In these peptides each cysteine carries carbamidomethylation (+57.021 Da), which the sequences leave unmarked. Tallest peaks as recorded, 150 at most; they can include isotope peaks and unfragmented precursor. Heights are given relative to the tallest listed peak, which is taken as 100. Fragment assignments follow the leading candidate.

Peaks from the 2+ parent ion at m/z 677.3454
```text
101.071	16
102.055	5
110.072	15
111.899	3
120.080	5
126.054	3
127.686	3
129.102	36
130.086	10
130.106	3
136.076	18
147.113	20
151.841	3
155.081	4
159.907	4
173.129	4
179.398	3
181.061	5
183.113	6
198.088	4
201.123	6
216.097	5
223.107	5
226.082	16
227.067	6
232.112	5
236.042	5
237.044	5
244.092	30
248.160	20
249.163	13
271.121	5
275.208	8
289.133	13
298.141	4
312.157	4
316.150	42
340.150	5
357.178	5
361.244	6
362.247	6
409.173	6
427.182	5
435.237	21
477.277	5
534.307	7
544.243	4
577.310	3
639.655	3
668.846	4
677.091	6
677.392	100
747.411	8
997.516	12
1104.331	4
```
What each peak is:
a1	101.071
y1-H2O	129.102
y1-NH3	130.086
y1-H2O M+1	130.106
immonium Y	136.076
y1	147.113
int IS-CO	173.129
int IS-H2O	183.113
int IS	201.123
a2	216.097
b2-H2O	226.082
b2-NH3	227.067
b2	244.092
y2	275.208
int CK	289.133
int DIS-H2O	298.141
int DIS	316.150
b3-NH3	340.150
b3	357.178
b4-NH3	427.182
y3	435.237
y4	534.307
y6	747.411
y8	997.516
Likeliest peptide: QDISYNVVCKK
Certainty: 0.99
Other possibilities: nothing close
PTMs: only the fixed ones; Precursor mass error: +0.3 ppm; Intensity explained: 53%; Cleavages seen: 7 of 10; Protein: Ephrin type-A receptor 4 (EPHA4, P54764); Protein positions: 358-368; Precursor neutral mass: 1352.676 Da; Order not shown by the fragments: Q1-D2, S4-Y5, N6-V7

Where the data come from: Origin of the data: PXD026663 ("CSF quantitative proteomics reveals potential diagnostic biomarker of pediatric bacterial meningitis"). Sample organism: Homo sapiens. The sample: material: cerebrospinal fluid. Peptides were produced with trypsin as the protease. Acquisition was done on Q Exactive. Peaks come from MaxQuant's processed lists, in which most multiply charged fragments are given as 1+.